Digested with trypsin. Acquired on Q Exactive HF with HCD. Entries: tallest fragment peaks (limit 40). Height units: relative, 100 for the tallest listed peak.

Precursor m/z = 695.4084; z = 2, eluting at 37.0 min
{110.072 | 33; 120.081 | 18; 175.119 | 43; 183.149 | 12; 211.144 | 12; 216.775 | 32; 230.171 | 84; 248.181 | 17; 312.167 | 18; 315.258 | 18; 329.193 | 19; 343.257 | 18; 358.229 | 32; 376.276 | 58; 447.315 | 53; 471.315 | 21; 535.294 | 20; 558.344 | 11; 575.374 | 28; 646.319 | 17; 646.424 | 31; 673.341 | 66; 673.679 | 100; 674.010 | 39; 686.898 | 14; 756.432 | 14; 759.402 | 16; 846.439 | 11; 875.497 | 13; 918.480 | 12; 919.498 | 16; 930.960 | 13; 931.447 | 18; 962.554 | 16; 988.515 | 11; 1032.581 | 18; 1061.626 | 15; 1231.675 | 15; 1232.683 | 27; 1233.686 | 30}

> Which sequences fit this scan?
[TMT6plex]-QLYGITGVPGR
Est. probability: 0.99
Competing matches: none

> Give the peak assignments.
ion	m/z
y1	175.119
y3	329.193
y8	756.432
y9	919.498
y10	1032.581
b1	358.229
b2	471.315
b7	962.554
b8	1061.626
y3-NH3	312.167
prec-NH3++	686.898
whole tag	230.171

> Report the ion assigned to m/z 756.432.
The annotation at m/z 756.432 is y8, which stands for the last 8 residues (GITGVPGR), charge 1+.